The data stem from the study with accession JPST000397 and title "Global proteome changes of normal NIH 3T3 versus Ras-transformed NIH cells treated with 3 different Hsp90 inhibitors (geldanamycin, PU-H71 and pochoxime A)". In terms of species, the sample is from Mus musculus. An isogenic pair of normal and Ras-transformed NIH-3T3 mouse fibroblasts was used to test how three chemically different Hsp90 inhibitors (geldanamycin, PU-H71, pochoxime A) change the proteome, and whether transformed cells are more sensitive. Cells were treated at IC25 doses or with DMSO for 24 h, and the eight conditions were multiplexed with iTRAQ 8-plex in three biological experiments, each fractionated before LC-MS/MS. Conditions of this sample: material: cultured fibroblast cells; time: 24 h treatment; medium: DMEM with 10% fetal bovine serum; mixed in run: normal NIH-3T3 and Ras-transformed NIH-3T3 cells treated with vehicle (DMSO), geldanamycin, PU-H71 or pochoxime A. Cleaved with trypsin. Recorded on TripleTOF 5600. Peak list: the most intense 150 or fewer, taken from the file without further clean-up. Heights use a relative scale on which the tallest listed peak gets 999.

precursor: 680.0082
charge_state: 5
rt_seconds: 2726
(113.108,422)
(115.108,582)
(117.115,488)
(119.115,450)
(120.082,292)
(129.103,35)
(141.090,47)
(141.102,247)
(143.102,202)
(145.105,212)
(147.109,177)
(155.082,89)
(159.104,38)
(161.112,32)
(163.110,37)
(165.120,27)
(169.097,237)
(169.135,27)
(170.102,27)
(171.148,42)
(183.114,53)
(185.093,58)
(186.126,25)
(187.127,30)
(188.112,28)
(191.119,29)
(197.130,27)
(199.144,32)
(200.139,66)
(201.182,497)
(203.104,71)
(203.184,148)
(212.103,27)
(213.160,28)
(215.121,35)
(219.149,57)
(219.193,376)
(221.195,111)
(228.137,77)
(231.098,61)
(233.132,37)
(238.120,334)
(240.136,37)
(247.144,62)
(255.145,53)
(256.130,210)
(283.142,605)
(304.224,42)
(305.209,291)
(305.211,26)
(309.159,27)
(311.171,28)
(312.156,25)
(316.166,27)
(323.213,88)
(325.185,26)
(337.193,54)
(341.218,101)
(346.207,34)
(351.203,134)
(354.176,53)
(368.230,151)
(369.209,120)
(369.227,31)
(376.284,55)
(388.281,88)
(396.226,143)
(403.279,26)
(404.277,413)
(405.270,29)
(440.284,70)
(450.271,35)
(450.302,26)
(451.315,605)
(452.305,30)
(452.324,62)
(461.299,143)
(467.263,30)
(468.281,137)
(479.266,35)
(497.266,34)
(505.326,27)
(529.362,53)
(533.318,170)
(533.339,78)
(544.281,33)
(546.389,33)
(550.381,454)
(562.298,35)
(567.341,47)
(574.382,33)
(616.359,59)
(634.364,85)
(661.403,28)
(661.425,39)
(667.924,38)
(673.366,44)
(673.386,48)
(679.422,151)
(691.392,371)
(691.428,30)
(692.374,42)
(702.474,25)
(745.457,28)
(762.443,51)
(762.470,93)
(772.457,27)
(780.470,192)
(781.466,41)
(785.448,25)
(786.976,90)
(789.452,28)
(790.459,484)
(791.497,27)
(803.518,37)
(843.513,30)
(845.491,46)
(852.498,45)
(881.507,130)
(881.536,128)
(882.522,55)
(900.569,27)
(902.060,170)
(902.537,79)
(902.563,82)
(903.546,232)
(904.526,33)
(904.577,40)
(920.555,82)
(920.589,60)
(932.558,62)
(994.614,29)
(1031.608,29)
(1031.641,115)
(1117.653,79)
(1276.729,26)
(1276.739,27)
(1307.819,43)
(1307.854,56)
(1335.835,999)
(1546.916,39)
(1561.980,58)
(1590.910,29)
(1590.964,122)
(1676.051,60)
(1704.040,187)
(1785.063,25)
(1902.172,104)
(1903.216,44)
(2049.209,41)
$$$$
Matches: {"[iTRAQ8plex]-VETGVLK[iTRAQ8plex]PGM[Oxidation]VVTVAPVNVTTEVK[iTRAQ8plex]": 0.90}
Mods: an iTRAQ 8-plex tag on the N-terminus, an iTRAQ 8-plex tag on K7, oxidation on M10 and an iTRAQ 8-plex tag on K24 | Chemical formula: C131[13C]21H263N36[15N]3O44S | Error: +5.0 ppm | Explained intensity: 41% | Backbone bonds with an ion: 12 of 23 | Source protein: Elongation factor 1-alpha (Eef1a1, Q3UZQ3) | Protein positions: 267-290 | Organism: Mus musculus | Neutral mass: 3395.005 Da | Residues the ladder does not order: P8-G9, M10-V19, T21-E22
Marked peaks: 113.108 -> reporter, 115.108 -> reporter, 117.115 -> reporter, 119.115 -> reporter, 305.211 -> tag ion, 311.171 -> internal PVN, 369.209 -> internal TVAP, 376.284 -> a1, 404.277 -> b1, 451.315 -> y1, 505.326 -> a2, 533.318 -> b2, 550.381 -> y2, 616.359 -> b3-H2O, 634.364 -> b3, 661.403 -> y3-H2O, 673.386 -> b4-H2O, 691.392 -> b4, 702.474 -> internal GVLK[iTRAQ8plex], 745.457 -> b9++, 762.470 -> y4-H2O, 772.457 -> b5-H2O, 780.470 -> y4, 790.459 -> b5, 881.507 -> y5, 902.537 -> y20+++, 903.546 -> b6, 1335.835 -> b7